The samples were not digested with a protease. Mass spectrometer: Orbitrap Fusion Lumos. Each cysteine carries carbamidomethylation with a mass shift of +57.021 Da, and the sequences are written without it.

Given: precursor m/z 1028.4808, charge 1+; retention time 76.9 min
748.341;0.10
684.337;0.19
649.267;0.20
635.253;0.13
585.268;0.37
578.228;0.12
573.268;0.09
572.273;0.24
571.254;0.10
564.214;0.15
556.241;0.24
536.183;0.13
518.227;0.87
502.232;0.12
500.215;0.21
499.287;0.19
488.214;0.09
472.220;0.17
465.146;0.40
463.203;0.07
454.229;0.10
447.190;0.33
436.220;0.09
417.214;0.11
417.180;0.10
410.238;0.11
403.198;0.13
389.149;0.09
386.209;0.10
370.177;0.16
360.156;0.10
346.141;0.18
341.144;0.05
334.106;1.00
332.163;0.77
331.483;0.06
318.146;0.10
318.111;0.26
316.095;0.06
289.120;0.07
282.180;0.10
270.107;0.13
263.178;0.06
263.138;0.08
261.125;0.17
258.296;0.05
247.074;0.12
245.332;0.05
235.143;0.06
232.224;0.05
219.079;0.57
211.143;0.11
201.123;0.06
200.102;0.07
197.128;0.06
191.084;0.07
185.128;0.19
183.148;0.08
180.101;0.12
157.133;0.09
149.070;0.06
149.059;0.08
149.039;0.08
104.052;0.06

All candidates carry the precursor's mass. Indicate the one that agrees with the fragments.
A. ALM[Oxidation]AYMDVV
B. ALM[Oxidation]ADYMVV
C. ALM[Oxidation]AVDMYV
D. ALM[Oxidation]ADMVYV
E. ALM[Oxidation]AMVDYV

D, ALM[Oxidation]ADMVYV. The counts of b and y ions that match are 3 for A, 4 for B, 4 for C, 6 for D and 4 for E.

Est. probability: 0.99
Fragment assignments:
- 104.052: immonium M
- 157.133: a2
- 185.128: b2
- 263.138: y2-H2O
- 318.111: internal ADM
- 332.163: b3
- 334.106: internal M[Oxidation]AD
- 346.141: internal DMV
- 403.198: b4
- 417.180: internal ADMV
- 447.190: internal LM[Oxidation]AD
- 454.229: b5-CH4SO
- 465.146: internal M[Oxidation]ADM
- 500.215: b5-H2O
- 518.227: b5
- 585.268: b6-CH4SO
- 649.267: b6
- 684.337: b7-CH4SO
- 748.341: b7